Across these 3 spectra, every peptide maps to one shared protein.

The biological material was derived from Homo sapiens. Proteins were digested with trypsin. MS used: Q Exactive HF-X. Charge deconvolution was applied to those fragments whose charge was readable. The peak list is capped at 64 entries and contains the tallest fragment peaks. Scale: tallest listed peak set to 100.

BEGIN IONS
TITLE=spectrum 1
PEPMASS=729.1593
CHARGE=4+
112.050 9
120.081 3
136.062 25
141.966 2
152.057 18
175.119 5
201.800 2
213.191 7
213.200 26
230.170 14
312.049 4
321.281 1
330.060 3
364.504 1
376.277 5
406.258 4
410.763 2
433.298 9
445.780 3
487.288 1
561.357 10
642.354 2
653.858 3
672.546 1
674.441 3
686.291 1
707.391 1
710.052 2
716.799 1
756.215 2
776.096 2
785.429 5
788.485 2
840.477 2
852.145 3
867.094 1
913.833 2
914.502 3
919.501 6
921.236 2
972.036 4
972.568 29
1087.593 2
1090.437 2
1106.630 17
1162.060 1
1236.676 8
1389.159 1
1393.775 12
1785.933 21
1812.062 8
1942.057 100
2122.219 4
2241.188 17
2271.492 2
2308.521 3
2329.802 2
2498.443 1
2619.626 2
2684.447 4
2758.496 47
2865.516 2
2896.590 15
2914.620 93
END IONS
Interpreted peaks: [(376.277, "y1"), (433.298, "y2"), (561.357, "y3"), (674.441, "y4"), (788.485, "y5"), (972.568, "y7"), (1087.593, "y8"), (445.780, "b4(2+)"), (1106.630, "b6"), (653.858, "b8(2+)"), (1942.057, "b11"), (707.391, "internal AYK[TMT6plex]D"), (230.170, "intact tag")]
Interpretation: [TMT6plex]-MK[TMT6plex]TATDEAYK[TMT6plex]DPSNLQGK[TMT6plex] (confident, 99%)

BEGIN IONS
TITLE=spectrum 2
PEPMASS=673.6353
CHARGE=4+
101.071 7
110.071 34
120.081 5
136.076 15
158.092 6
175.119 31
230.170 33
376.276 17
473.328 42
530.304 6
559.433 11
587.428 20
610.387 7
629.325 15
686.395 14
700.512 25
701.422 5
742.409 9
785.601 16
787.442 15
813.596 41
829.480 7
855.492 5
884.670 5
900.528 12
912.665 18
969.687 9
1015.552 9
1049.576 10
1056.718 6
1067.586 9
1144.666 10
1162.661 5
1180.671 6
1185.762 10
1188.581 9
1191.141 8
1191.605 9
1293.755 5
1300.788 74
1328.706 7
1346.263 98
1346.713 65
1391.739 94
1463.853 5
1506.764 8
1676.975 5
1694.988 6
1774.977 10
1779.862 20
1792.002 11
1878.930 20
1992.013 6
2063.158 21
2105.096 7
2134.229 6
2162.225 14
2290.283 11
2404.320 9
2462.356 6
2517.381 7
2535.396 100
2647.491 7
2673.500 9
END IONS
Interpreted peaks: [(175.119, "y1"), (530.304, "y4"), (686.395, "y6"), (787.442, "y7"), (900.528, "y8"), (1015.552, "y9"), (1391.739, "y12"), (1506.764, "y13"), (1779.862, "y16"), (1878.930, "y17"), (1992.013, "y18"), (2105.096, "y19"), (587.428, "b1"), (700.512, "b2"), (813.596, "b3"), (912.665, "b4"), (969.687, "b5"), (1056.718, "b6"), (1185.762, "b7"), (1300.788, "b8"), (1463.853, "b9"), (1676.975, "b11"), (1792.002, "b12"), (2063.158, "b15"), (2162.225, "b16"), (2290.283, "b17"), (2404.320, "b18"), (158.092, "y1-17"), (1774.977, "b12-17"), (559.433, "a1"), (785.601, "a3"), (884.670, "a4"), (2134.229, "a16"), (1346.263, "parent(2+)"), (101.071, "immonium Q"), (136.076, "immonium Y"), (230.170, "intact tag")]
Interpretation: [TMT6plex]-K[TMT6plex]LLVGSEDYGRDLTGVQNLR (confident, 99%)

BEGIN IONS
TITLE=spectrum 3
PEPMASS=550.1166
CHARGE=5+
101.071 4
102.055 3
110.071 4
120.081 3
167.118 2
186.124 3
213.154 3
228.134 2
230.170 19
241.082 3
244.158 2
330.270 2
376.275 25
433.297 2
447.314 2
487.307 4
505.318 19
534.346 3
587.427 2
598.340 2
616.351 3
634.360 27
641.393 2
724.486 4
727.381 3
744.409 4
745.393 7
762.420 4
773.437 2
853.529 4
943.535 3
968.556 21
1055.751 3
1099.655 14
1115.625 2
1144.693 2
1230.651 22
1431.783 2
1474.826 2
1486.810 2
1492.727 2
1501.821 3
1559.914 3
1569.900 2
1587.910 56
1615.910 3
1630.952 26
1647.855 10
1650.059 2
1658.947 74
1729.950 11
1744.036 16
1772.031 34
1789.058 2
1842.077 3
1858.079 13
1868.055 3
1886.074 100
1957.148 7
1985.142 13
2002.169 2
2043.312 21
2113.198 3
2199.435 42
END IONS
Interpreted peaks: [(376.275, "y1"), (505.318, "y2"), (634.360, "y3"), (762.420, "y4"), (587.427, "b1"), (724.486, "b2"), (853.529, "b3"), (968.556, "b4"), (1115.625, "b5"), (1230.651, "b6"), (1587.910, "b7"), (1658.947, "b8"), (1772.031, "b9"), (1886.074, "b10"), (943.535, "b10(2+)"), (1985.142, "b11"), (2113.198, "b12"), (487.307, "y2-18"), (244.158, "y2-18(2+)"), (616.351, "y3-18"), (744.409, "y4-18"), (745.393, "y4-17"), (1569.900, "b7-18"), (1868.055, "b10-18"), (1559.914, "a7"), (1630.952, "a8"), (1744.036, "a9"), (1858.079, "a10"), (1957.148, "a11"), (228.134, "internal IN"), (101.071, "immonium Q"), (102.055, "immonium E"), (110.071, "immonium H"), (120.081, "immonium F"), (230.170, "intact tag")]
Interpretation: [TMT6plex]-K[TMT6plex]HEDFDK[TMT6plex]AINVQEEK[TMT6plex] (confident, 99%)

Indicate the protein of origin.
Spectrin alpha chain, non-erythrocytic 1 (SPTAN1, Q13813).